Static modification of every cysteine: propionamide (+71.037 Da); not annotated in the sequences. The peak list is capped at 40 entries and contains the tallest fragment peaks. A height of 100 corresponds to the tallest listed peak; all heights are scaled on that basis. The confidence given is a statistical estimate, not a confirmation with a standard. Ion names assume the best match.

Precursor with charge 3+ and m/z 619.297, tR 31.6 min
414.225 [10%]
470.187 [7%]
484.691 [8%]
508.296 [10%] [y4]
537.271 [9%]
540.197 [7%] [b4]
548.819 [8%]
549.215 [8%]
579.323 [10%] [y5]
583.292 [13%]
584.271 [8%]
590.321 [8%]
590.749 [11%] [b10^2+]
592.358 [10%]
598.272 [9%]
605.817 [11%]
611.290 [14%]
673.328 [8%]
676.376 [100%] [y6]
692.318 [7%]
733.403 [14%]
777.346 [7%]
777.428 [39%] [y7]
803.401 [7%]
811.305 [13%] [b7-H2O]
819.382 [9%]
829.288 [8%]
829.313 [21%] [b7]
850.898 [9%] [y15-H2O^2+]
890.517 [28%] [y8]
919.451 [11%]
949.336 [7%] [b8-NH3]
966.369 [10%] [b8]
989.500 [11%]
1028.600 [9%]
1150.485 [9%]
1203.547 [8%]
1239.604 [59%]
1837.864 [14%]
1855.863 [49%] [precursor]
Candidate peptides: {"HNNCMASHLTPAVYAR": 0.90}
PTMs: only the fixed ones
Monoisotopic mass: 1854.8618 Da
Share of listed intensity explained: 51%
Backbone bonds with an ion: 7 of 15
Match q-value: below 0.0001
Species: Homo sapiens
Order not fixed by the main ion series: H1-C4, M5-S7, V13-R16

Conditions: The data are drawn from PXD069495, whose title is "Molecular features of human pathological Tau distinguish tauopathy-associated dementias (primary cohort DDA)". The material is from Homo sapiens. Recorded for this sample: material: cerebral cortex; clinical group: chronic traumatic encephalopathy; extract: sarkosyl-insoluble fraction. The sample was digested using trypsin. The instrument was timsTOF Pro.